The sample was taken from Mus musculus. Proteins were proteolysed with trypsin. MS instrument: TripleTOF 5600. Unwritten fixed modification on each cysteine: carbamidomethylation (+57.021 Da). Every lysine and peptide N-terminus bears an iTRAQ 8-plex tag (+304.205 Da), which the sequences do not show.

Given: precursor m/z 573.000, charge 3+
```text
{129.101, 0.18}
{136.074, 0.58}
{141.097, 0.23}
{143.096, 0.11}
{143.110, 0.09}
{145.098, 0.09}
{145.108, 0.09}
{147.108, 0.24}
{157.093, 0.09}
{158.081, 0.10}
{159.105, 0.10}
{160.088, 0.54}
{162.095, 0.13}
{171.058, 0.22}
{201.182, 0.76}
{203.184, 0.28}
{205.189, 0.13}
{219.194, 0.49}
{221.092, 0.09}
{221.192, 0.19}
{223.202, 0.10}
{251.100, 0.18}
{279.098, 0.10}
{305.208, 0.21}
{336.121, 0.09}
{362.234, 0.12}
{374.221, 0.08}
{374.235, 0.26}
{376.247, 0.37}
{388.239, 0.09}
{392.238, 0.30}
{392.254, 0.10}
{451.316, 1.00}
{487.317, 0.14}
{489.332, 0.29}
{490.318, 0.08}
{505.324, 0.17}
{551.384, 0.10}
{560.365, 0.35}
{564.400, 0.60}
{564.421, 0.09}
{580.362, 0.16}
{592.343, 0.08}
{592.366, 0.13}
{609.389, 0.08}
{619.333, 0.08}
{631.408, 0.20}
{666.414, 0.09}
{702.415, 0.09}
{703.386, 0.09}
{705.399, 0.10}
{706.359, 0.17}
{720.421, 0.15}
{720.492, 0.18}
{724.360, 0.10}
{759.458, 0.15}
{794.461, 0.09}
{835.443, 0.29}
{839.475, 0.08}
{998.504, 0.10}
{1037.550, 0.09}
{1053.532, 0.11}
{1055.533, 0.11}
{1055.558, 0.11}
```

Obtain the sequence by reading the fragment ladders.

Charge 3+ and m/z 573.000 put the neutral mass of the precursor at 1715.978 Da.

The y ladder begins at 19.018 (water plus a proton) and is read from the C-terminus:
y1 451.316: +432.298 = K(+304.21)
y2 564.400: +113.084 = L/I
y(n) 720.492: +156.092 = a gap that fits R, or G + V (order open)
Remaining mass between the last y ion and MH+: 996.49 = residues left unassigned

b-ion ladder, read starting at the N-terminus, from a single proton (1.007):
b1 392.238: +391.231 = S with the terminal +304.21
b2 505.324: +113.086 = L/I
b3 592.366: +87.042 = S
b4 720.421: +128.055 = Q

Between the cleavages of b 720.421 and y 720.492, by the precursor mass: 277.08 = residues left unassigned

So far the sequence reads SLSQ[277.08 Da][156.092 Da]LK, with masses in place of the unread parts. Mass does not tell L from I, so L stands for either.

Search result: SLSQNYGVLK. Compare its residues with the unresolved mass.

NY weighs 277.106, for the gap of 277.08.
GV weighs 156.090, for the gap of 156.092.
Whole peptide: calculated 1716.003 Da, measured 1715.978.

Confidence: 0.90
Annotated peaks: 451.316: y1; 564.400: y2; 720.492: y4; 392.238: b1; 505.324: b2; 592.366: b3; 720.421: b4; 487.317: b2-H2O; 702.415: b4-H2O; 703.386: b4-NH3; 136.074: imm. Y